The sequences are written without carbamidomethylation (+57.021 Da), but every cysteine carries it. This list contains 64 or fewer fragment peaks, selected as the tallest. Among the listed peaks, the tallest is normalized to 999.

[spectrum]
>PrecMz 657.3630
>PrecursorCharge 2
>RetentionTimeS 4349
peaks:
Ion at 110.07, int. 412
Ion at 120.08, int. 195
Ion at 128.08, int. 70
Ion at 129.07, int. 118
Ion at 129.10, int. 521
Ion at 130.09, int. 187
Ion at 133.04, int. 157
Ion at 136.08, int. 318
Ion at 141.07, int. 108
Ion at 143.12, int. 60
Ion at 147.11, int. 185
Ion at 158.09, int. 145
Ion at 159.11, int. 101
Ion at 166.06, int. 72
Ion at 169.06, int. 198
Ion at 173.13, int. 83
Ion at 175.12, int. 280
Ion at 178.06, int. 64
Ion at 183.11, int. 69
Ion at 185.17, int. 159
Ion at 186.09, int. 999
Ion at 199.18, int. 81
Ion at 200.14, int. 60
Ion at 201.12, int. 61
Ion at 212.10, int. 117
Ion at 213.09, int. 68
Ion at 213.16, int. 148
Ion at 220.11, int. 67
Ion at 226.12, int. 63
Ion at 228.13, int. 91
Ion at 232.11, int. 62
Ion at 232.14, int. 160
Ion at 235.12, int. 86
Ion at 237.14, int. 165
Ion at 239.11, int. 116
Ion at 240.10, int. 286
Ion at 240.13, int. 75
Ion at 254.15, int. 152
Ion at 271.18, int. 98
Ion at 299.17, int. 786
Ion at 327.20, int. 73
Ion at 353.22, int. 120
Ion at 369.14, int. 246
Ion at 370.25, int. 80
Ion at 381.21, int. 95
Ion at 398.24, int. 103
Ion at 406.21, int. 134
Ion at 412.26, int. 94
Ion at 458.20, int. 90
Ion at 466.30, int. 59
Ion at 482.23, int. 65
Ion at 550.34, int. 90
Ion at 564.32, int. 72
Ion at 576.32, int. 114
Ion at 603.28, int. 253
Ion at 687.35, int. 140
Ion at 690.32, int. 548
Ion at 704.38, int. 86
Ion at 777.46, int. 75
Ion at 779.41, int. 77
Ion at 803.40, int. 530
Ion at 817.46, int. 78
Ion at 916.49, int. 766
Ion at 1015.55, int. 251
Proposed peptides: {"ANLVLLSGANEGR": "99%"}
Mods: none
Theoretical neutral mass: 1312.7099 Da
Error: +1.2 ppm
Explained intensity: 54%
Bonds covered: 8 of 12
Protein: Nardilysin (Nrdc, Q8BHG1)
Position in protein: 618-630
Ions assigned: 175.12: y1 +R, 232.14: y2 +G, 603.28: y6, 690.32: y7 +S, 803.40: y8 +L, 916.49: y9 +L, 1015.55: y10 +V, 186.09: b2 +AN, 299.17: b3 +L, 398.24: b4 +V, 458.20: y4-NH3, 169.06: b2-NH3, 381.21: b4-NH3, 158.09: a2, 271.18: a3, 370.25: a4, 129.07: internal GA, 173.13: internal LS-CO, 183.11: internal LS-H2O, 185.17: internal LV-CO, 200.14: internal NL-CO, 201.12: internal LS, 213.16: internal LV, 228.13: internal NL, 327.20: internal NLV
Looks chimeric with: QQELIQGICVK, charge 2, m/z 658.36; its peaks: 147.11: y1, 406.21: y3, 576.32: y5, 704.38: y6, 817.46: y7

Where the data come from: Derived from Mus musculus. Peptides were produced with trypsin as the protease. Which instrument and fragmentation? Q Exactive HF and HCD.